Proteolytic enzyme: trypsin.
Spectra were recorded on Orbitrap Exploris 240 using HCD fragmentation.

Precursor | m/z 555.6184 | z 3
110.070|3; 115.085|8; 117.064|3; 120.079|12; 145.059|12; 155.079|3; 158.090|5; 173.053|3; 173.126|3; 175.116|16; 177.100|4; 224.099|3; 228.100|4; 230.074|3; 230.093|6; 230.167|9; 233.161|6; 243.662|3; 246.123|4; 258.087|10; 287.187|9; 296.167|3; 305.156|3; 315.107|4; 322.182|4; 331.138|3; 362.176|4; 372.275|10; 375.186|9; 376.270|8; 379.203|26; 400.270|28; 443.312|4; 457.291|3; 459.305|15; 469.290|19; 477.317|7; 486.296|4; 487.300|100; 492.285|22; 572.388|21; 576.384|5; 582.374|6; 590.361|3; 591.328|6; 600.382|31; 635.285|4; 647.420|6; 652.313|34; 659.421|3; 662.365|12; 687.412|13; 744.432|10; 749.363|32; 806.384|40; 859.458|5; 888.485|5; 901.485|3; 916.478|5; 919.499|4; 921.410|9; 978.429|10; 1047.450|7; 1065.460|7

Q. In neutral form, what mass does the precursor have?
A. 1663.833 Da [(m/z − 1.00728) × 3].

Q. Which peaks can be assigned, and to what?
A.
internal SG-CO	117.064
immonium F	120.079
internal SG	145.059
internal GP	155.079
y1-NH3	158.090
internal GN(deam)	173.053
y1	175.116
internal GN(deam)G	230.074
internal PC(cam)-CO	230.093
tag ion	230.167
internal PC(cam)	258.087
b1	287.187
y2-NH3	305.156
internal GPC(cam)	315.107
y2	322.182
internal C(cam)LG	331.138
y3-NH3	362.176
a2	372.275
y6^2	375.186
y3	379.203
b2	400.270
a3	459.305
b3-H2O	469.290
b3	487.300
y4	492.285
a4	572.388
b4-H2O	582.374
b4	600.382
y5-NH3	635.285
y5	652.313
a5	659.421
b5	687.412
b6	744.432
y6	749.363
y7	806.384
b7	859.458
a8	888.485
b8	916.478
y8	921.410
y9	978.429
y10-H2O	1047.450
y10	1065.460

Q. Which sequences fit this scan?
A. (tmt)-GLSISGN(deam)GPC(cam)LGFR
Estimated confidence: 99%
Close rivals: none

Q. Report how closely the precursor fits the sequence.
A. Error -13.3 ppm vs. calculated m/z 555.6258.

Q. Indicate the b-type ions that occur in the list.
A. b1, b2, b3, b4, b5, b6, b7 and b8.

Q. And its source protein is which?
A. Long-chain-fatty-acid--CoA ligase 6 (Acsl6, Q91WC3), residues 99 to 112.

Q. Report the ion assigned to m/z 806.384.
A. The ion y7 accounts for m/z 806.384: the last 7 residues (GPCLGFR), charge 1+.